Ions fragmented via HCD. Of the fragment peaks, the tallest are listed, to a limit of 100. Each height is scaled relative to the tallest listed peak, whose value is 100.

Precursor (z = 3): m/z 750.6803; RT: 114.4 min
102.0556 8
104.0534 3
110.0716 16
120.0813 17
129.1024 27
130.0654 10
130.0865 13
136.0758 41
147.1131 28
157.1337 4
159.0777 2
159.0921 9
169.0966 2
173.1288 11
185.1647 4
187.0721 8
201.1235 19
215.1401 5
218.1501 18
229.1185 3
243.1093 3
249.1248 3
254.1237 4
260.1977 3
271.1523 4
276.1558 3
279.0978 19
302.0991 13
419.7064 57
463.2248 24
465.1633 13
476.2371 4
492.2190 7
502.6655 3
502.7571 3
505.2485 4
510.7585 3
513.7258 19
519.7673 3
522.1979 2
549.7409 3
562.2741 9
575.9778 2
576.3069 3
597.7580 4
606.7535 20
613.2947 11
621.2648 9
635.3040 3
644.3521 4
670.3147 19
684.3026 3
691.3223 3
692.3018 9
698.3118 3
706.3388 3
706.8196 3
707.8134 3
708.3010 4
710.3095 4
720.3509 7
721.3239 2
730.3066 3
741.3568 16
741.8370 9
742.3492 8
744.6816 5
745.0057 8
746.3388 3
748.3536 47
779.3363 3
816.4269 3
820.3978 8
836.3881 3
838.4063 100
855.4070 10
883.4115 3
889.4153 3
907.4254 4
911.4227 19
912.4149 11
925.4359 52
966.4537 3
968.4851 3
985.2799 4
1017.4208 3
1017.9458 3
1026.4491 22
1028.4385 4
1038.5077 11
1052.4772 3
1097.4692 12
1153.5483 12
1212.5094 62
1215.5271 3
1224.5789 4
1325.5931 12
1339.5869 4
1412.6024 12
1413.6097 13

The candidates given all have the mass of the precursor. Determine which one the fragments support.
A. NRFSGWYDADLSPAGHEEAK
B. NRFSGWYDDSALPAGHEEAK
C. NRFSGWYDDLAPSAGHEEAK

Which one? A, NRFSGWYDADLSPAGHEEAK.

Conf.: 0.99
Labelled peaks: y1 147.1131, y2 218.1501, y4 476.2371, y5 613.2947, y6 670.3147, y7 741.3568, y8 838.4063, y8++ 419.7064, y9 925.4359, y9++ 463.2248, y10 1038.5077, y10++ 519.7673, y11 1153.5483, y12 1224.5789, b2 271.1523, b4 505.2485, b5 562.2741, b6 748.3536, b7 911.4227, b8 1026.4491, b8++ 513.7258, b9 1097.4692, b10 1212.5094, b10++ 606.7535, b11 1325.5931, b12 1412.6024, b12++ 706.8196, b19++ 1052.4772, y1-H2O 129.1024, y1-NH3 130.0865, y2-NH3 201.1235, y8-H2O 820.3978, y9-H2O 907.4254, y10-H2O++ 510.7585, b2-NH3 254.1237, b10-H2O++ 597.7580, b12-NH3++ 698.3118, b13-H2O++ 746.3388, precursor-H2O+++ 744.6816, precursor-NH3+++ 745.0057, internal-DA-CO 159.0777, internal-PA 169.0966, internal-DA 187.0721, internal-DL 229.1185, internal-YD 279.0978, internal-DAD 302.0991, internal-YDAD 465.1633, internal-PAGHE 492.2190, internal-GWYD 522.1979, internal-PAGHEE 621.2648, imm E 102.0556, imm H 110.0716, imm F 120.0813, imm Y 136.0758, imm W 159.0921, b12 13C 1413.6097